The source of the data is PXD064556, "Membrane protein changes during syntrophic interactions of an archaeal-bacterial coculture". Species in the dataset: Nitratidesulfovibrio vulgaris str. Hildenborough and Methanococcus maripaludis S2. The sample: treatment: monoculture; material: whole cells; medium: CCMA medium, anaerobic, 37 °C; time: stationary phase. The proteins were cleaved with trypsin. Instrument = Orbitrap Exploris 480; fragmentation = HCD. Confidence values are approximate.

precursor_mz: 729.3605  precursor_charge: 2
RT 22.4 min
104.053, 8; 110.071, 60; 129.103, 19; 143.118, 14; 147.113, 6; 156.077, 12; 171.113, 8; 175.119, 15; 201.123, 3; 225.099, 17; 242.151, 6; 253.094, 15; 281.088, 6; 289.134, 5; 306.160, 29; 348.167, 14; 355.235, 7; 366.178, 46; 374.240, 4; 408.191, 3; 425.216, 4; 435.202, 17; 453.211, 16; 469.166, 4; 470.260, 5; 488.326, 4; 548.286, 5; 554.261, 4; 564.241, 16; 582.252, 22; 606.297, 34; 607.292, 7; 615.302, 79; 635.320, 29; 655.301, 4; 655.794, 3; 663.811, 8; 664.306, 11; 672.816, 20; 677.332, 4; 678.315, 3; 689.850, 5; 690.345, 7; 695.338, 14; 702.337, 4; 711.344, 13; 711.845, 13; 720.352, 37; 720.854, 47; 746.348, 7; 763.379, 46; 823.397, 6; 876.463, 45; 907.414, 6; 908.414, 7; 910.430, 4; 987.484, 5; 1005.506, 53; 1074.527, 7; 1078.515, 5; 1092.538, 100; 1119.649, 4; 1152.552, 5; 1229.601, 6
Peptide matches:
#1 LDHSEIQSLEMR: very high
PTMs: none
Calculated monoisotopic mass: 1456.6980 Da
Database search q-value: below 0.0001
Species: Methanococcus maripaludis
Order not shown by the fragments: none
Peak identities: y1 (175.119); y2 (306.160); y3 (435.202); y4 (548.286); y5 (635.320); y6 (763.379); y7 (876.463); y8 (1005.506); y9 (1092.538); y10 (1229.601); y10 2+ (615.302); y11 2+ (672.816); b3 (366.178); b4 (453.211); b5 (582.252); b6 (695.338); b7 (823.397); b8 (910.430); b10 (1152.552); y2-NH3 (289.134); y6-NH3 (746.348); y9-H2O (1074.527); y10-H2O 2+ (606.297); y11-H2O 2+ (663.811); y11-NH3 2+ (664.306); b5-H2O (564.241); b6-H2O (677.332); a2 (201.123); a4 (425.216); a5 (554.261); prec-H2O 2+ (720.352); HS internal (225.099); IQ internal (242.151); DH internal (253.094); DHSE internal (469.166); M immonium (104.053); H immonium (110.071); prec-H2O 2+ isotope (720.854)